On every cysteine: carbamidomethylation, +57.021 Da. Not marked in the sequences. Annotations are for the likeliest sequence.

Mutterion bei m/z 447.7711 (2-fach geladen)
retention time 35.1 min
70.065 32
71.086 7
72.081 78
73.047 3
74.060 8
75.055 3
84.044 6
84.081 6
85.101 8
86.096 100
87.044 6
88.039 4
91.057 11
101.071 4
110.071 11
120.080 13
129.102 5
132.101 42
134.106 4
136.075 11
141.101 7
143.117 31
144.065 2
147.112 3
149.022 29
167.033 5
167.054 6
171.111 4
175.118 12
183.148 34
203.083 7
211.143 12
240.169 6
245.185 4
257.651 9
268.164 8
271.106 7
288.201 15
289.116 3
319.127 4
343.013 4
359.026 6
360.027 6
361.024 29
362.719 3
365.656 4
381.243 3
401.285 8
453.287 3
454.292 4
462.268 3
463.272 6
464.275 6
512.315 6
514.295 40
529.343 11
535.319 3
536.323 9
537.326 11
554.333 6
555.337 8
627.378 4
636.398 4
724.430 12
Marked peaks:
86.096: imm. L/I
514.295: y4+
70.065: imm. P
143.117: a2+
288.201: y2+
175.118: y1+
724.430: y6+
257.651: y4++
268.164: b3+
84.044: imm. E-H2O
240.169: a3+
171.111: b2+
627.378: y5+
381.243: b4+
362.719: y6++
Ranking: {"GIPLPELR": "95%"}
PTMs: none; Formula: C41H71N11O11; Calculated monoisotopic mass: 893.5335 Da; Intensity explained: 37%; Cleavages seen: 5 of 7; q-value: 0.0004; Protein: Multifunctional protein CAD (CAD, P27708); Protein positions: 712-719; Species: Homo sapiens; Order not shown by the fragments: G1-I2, P5-E6

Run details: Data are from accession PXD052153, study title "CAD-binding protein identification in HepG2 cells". Sample organism: Homo sapiens. Sample conditions: strain: HepG2; material: cell lysate; genotype: stable expression of FLAG-tagged CAD; treatment: pull-down with bait FLAG-CAD; extract: anti-FLAG M2 affinity purification, on-bead tryptic digest. Digested with trypsin. Instrument: Q Exactive; fragmentation: HCD.